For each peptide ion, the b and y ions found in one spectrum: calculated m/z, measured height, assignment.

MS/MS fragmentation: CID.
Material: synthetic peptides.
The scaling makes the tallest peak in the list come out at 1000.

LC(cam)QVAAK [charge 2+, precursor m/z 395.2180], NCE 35
147.113 : 55 "y1"
194.631 : 2 "y4^2+"
218.150 : 108 "y2"
274.122 : 413 "b2"
289.187 : 156 "y3"
338.676 : 177 "y6^2+"
388.255 : 161 "y4"
402.181 : 35 "b3"
501.249 : 59 "b4"
516.314 : 1000 "y5"
572.286 : 70 "b5"
643.323 : 89 "b6"
676.345 : 438 "y6"

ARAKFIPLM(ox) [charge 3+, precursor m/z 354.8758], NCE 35
150.095 : 9 "b3^2+"
166.053 : 235 "y1"
214.142 : 1 "b4^2+"
228.146 : 5 "b2"
279.137 : 22 "y2"
287.677 : 6 "b5^2+"
299.183 : 7 "b3"
344.219 : 503 "b6^2+"
376.190 : 257 "y3"
382.722 : 1 "y6^2+"
392.745 : 43 "b7^2+"
418.241 : 4 "y7^2+"
427.278 : 18 "b4"
449.287 : 1000 "b8^2+"
489.274 : 5 "y4"
496.292 : 1 "y8^2+"
574.346 : 2 "b5"
636.343 : 2 "y5"
687.430 : 6 "b6"
784.483 : 2 "b7"

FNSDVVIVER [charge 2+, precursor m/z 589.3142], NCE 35
175.119 : 54 "y1"
262.119 : 370 "b2"
304.162 : 222 "y2"
308.195 : 3 "y5^2+"
349.151 : 74 "b3"
403.230 : 524 "y3"
415.243 : 53 "y7^2+"
464.178 : 139 "b4"
516.314 : 822 "y4"
563.246 : 423 "b5"
615.382 : 1000 "y5"
662.314 : 234 "b6"
714.451 : 256 "y6"
775.398 : 200 "b7"
829.478 : 280 "y7"
874.467 : 107 "b8"
916.510 : 875 "y8"
1003.509 : 46 "b9"
1030.553 : 52 "y9"

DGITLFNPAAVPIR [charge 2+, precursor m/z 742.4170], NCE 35
286.140 : 32 "b3"
288.203 : 8 "y2"
362.229 : 10 "y7^2+"
385.256 : 1000 "y3"
387.187 : 49 "b4"
419.251 : 9 "y8^2+"
484.324 : 375 "y4"
492.785 : 11 "y9^2+"
500.271 : 146 "b5"
549.327 : 12 "y10^2+"
555.361 : 84 "y5"
599.851 : 116 "y11^2+"
626.398 : 34 "y6"
647.340 : 174 "b6"
656.393 : 25 "y12^2+"
723.451 : 674 "y7"
761.383 : 88 "b7"
837.494 : 530 "y8"
858.436 : 14 "b8"
929.473 : 45 "b9"
984.562 : 833 "y9"
1000.510 : 227 "b10"
1097.647 : 166 "y10"
1099.578 : 796 "b11"
1196.631 : 4 "b12"
1198.694 : 116 "y11"
1309.715 : 44 "b13"
1311.778 : 3 "y12"
1368.800 : 1 "y13"

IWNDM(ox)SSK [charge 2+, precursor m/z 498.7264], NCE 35
147.113 : 6 "y1"
234.145 : 12 "y2"
292.123 : 2 "y5^2+"
300.171 : 323 "b2"
321.177 : 17 "y3"
349.145 : 10 "y6^2+"
414.214 : 18 "b3"
442.184 : 179 "y7^2+"
468.212 : 71 "y4"
529.241 : 37 "b4"
583.239 : 68 "y5"
676.276 : 4 "b5"
697.282 : 1000 "y6"
763.308 : 21 "b6"
850.340 : 16 "b7"
883.361 : 126 "y7"

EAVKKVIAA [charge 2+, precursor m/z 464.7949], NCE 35
161.092 : 550 "y2"
201.087 : 596 "b2"
251.173 : 7 "y5^2+"
274.176 : 162 "y3"
300.155 : 126 "b3"
315.221 : 70 "y6^2+"
364.755 : 774 "y7^2+"
373.245 : 71 "y4"
384.753 : 92 "b7^2+"
400.274 : 1000 "y8^2+"
420.271 : 942 "b8^2+"
428.250 : 144 "b4"
501.340 : 590 "y5"
556.345 : 66 "b5"
629.434 : 625 "y6"
655.414 : 204 "b6"
728.503 : 356 "y7"
768.498 : 646 "b7"
799.540 : 14 "y8"
839.535 : 44 "b8"

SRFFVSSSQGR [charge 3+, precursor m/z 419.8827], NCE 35
122.574 : 3 "b2^2+"
175.119 : 293 "y1"
180.603 : 23 "y3^2+"
224.119 : 102 "y4^2+"
232.140 : 282 "y2"
244.140 : 49 "b2"
269.642 : 46 "b4^2+"
360.199 : 594 "y3"
360.685 : 594 "y7^2+"
391.209 : 130 "b3"
406.208 : 1000 "b7^2+"
434.220 : 38 "y8^2+"
447.231 : 766 "y4"
449.725 : 231 "b8^2+"
513.754 : 288 "b9^2+"
534.263 : 698 "y5"
538.277 : 680 "b4"
542.265 : 121 "b10^2+"
621.295 : 727 "y6"
637.346 : 968 "b5"
720.363 : 162 "y7"
724.378 : 282 "b6"
811.410 : 46 "b7"
867.432 : 1 "y8"
898.442 : 5 "b8"
1014.500 : 1 "y9"
1083.522 : 1 "b10"